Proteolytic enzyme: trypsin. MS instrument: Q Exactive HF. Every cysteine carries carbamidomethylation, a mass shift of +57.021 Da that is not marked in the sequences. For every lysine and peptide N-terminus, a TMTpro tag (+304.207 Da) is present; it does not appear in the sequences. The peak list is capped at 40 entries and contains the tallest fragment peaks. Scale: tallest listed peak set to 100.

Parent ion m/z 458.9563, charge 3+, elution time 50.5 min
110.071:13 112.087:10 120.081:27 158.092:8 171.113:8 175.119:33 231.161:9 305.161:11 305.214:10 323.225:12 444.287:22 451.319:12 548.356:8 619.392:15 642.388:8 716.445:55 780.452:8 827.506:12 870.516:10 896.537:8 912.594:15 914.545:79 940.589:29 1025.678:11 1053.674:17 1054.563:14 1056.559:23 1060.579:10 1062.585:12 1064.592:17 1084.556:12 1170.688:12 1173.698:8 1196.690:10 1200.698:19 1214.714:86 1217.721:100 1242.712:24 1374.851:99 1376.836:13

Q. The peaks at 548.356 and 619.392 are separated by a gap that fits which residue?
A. Observed 71.036, residue mass 71.037, matched to alanine (A).

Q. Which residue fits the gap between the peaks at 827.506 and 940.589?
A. Gap of 113.083 observed, consistent with residue mass 113.084 for leucine or isoleucine (L/I).

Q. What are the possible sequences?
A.
  RPTPALLFR, probability 0.99

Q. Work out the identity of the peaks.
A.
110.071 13 ?
112.087 10 imm R-NH3
120.081 27 imm F
158.092 8 y1-NH3
171.113 8 ?
175.119 33 y1
231.161 9 b1++
305.161 11 y2-NH3
305.214 10 cleaved tag
323.225 12 ?
444.287 22 ?
451.319 12 ?
548.356 8 y4
619.392 15 y5
642.388 8 b3-NH3
716.445 55 y6
780.452 8 ?
827.506 12 b5
870.516 10 ?
896.537 8 y8-H2O
912.594 15 a6
914.545 79 y8
940.589 29 b6
1025.678 11 a7
1053.674 17 b7
1054.563 14 ?
1056.559 23 ?
1060.579 10 ?
1062.585 12 ?
1064.592 17 ?
1084.556 12 ?
1170.688 12 ?
1173.698 8 ?
1196.690 10 ?
1200.698 19 ?
1214.714 86 ?
1217.721 100 ?
1242.712 24 ?
1374.851 99 precursor
1376.836 13 ?

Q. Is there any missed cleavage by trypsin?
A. No site was missed.

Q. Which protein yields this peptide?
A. Protein phosphatase 1 regulatory subunit 1B (Ppp1r1b, Q6J4I0), residues 32 to 40.